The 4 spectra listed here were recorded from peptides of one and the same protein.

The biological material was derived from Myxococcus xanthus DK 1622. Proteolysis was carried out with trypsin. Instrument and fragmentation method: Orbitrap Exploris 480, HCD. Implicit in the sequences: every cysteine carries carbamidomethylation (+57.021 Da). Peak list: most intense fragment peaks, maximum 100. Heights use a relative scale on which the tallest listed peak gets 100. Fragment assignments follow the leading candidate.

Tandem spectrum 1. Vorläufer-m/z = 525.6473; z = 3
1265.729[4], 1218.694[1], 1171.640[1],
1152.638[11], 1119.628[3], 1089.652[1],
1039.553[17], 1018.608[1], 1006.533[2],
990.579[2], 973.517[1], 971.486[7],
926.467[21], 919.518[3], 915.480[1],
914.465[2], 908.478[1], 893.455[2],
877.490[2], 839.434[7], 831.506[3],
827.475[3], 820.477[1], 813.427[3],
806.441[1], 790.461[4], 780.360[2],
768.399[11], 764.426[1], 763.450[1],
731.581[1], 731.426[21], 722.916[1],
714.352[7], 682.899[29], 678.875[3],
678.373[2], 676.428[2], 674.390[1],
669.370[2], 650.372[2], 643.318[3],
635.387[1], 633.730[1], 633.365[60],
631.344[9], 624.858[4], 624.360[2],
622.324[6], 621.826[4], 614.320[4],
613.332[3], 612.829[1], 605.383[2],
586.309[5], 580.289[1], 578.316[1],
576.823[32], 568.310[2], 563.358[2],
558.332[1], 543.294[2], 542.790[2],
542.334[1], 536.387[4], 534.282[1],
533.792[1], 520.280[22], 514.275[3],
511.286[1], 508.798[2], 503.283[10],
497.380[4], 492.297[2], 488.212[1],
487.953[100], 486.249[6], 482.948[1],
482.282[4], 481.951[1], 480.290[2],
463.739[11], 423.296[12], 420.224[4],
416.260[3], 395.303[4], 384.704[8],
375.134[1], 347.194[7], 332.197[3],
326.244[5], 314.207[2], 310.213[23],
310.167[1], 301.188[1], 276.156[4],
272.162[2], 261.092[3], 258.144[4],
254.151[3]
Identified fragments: y2 +EK at 276.156, y3 +A at 347.194, y5 +GV at 503.283, y6 +Q at 631.344, y7 +H at 768.399, y7^2+ at 384.704, y8 +A at 839.434, y8^2+ at 420.224, y9 +S at 926.467, y9^2+ at 463.739, y10 +L at 1039.553, y10^2+ at 520.280, y11 +L at 1152.638, y11^2+ at 576.823, y12 +I at 1265.729, y12^2+ at 633.365, y13^2+ +V at 682.899, y14^2+ +P at 731.426, y14^3+ at 487.953, b3 +IPV at 310.213, b4 +I at 423.296, y2-H2O at 258.144, y6-H2O at 613.332, y6-NH3 at 614.320, y11-NH3^2+ at 568.310, y12-H2O^2+ at 624.360, y12-NH3^2+ at 624.858, y13-NH3^2+ at 674.390, y14-NH3^2+ at 722.916, a4 at 395.303, internal-LSA-H2O at 254.151, internal-LSA at 272.162, internal-LLS at 314.207, internal-VIL at 326.244
Sequence: IPVILLSAHQGVAEK
ID confidence: secure, 99%
Also possible: none found

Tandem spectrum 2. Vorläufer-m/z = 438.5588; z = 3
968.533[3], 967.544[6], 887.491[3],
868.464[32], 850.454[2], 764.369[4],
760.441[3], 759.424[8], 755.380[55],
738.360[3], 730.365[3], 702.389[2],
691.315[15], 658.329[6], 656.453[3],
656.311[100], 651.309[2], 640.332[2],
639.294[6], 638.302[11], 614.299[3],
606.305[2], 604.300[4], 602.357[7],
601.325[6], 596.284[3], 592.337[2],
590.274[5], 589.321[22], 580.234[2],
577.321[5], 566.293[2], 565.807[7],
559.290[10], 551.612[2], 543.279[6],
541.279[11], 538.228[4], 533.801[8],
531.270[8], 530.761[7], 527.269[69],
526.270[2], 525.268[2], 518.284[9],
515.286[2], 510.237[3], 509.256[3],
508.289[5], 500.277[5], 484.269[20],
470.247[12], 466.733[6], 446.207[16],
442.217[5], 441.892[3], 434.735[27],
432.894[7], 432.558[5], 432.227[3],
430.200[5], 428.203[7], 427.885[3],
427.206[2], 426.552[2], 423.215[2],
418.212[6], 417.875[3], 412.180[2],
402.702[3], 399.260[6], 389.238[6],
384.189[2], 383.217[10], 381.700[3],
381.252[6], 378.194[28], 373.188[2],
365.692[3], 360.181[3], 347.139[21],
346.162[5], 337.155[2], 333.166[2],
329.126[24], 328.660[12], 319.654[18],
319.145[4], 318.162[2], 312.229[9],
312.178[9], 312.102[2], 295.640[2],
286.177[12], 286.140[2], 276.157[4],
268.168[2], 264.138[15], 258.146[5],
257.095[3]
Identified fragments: y3 +HAR at 383.217, y4 +S at 470.247, y5 +G at 527.269, y5^2+ at 264.138, y6 +E at 656.311, y6^2+ at 328.660, y7 +V at 755.380, y7^2+ at 378.194, y8 +L at 868.464, y8^2+ at 434.735, y9^2+ +V at 484.269, y10^2+ +V at 533.801, y11^2+ +S at 577.321, b3 +CSV at 347.139, b4 +V at 446.207, b5 +L at 559.290, y5-H2O at 509.256, y5-NH3 at 510.237, y6-H2O at 638.302, y6-H2O^2+ at 319.654, y7-NH3 at 738.360, y8-H2O at 850.454, b3-H2O at 329.126, b5-H2O at 541.279, a3 at 319.145, a4 at 418.212, prec-H2O^3+ at 432.558, internal-SVV-H2O at 268.168, internal-VEG at 286.140, internal-SVV at 286.177, internal-VVL at 312.229, internal-SVVL at 399.260, prec-H2O^3+ 13C at 432.894
Sequence: CSVVLVEGSHAR
ID confidence: secure, 99%
Also possible: none found
Probably co-isolated: NADKQGLAELEK/3 at m/z 439.23, with y2 at 276.157, y3 at 389.238, y4 at 518.284, y5 at 589.321, y7 at 759.424

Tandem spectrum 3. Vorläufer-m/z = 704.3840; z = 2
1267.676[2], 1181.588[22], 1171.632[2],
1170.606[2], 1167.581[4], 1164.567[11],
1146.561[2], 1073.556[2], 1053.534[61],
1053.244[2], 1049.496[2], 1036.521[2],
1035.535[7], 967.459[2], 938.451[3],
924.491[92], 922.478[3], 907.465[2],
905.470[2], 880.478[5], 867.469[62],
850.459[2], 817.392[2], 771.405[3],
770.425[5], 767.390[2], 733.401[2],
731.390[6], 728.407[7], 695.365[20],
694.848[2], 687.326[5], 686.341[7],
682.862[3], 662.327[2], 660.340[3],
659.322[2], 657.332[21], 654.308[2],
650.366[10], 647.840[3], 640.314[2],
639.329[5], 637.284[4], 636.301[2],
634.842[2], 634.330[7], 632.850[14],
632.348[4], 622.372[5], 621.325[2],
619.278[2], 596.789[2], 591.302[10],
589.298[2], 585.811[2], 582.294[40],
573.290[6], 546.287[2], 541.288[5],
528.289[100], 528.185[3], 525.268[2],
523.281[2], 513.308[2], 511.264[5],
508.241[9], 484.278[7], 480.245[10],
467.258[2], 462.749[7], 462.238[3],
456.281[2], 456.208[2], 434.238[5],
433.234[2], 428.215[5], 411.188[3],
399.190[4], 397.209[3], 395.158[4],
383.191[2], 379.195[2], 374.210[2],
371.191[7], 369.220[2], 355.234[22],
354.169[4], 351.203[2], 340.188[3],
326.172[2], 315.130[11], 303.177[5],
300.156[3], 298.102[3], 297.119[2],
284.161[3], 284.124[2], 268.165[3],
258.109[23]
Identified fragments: y2 +QR at 303.177, y4 +PQ at 528.289, y5 +E at 657.332, y7 +PL at 867.469, y7^2+ at 434.238, y8 +G at 924.491, y8^2+ at 462.749, y9 +E at 1053.534, y10 +Q at 1181.588, y10^2+ at 591.302, y11^2+ +L at 647.840, b3 +LLQ at 355.234, b4 +E at 484.278, b8 at 880.478, y4-NH3 at 511.264, y8-NH3 at 907.465, y10-NH3 at 1164.567, y10-H2O^2+ at 582.294, b6-NH3 at 621.325, a4 at 456.281, internal-QE at 258.109, internal-GPL at 268.165, internal-EGP at 284.124, internal-QEG-H2O at 297.119, internal-QEG at 315.130, internal-PLE at 340.188, internal-LQE at 371.191, internal-EGPL at 397.209, internal-LQEG at 428.215
Sequence: LLQEGPLEPQQR
ID confidence: secure, 99%
Also possible: none found

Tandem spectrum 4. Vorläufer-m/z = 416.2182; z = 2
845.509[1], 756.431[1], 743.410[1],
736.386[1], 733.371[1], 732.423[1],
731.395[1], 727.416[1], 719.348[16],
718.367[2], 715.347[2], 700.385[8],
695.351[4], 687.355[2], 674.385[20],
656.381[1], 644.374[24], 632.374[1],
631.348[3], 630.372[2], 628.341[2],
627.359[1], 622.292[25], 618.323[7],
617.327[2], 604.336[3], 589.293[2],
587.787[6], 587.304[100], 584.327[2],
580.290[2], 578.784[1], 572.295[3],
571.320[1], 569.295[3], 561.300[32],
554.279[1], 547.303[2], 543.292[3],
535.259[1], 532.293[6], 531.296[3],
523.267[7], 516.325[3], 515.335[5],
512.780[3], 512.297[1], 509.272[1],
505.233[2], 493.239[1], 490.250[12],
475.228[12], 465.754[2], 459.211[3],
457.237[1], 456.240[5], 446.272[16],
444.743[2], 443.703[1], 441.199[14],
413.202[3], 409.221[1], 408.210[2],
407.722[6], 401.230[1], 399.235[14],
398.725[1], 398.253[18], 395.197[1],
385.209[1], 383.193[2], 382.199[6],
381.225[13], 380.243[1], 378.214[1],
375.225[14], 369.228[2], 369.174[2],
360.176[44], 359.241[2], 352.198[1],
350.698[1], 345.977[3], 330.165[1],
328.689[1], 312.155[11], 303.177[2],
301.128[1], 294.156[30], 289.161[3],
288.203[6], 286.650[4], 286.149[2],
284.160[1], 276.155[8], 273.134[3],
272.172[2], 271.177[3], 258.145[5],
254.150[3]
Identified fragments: y2 +EK at 276.155, y3 +V at 375.225, y4 +D at 490.250, y5 +P at 587.304, y5^2+ at 294.156, y6 +L at 700.385, y6^2+ at 350.698, y2-H2O at 258.145, y5-H2O at 569.295, internal-PDV at 312.155, internal-PDVE at 441.199
Sequence: MLPDVEK
ID confidence: secure, 98%
Also possible: none found

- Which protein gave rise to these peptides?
  histidine kinase (MXAN_4640, Q1D3G7).

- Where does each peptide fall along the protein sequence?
  CSVVLVEGSHAR (168-179), LLQEGPLEPQQR (351-362), IPVILLSAHQGVAEK (639-653), MLPDVEK (795-801).

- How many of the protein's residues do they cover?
  Sequence coverage is 6% (46 of 836 residues).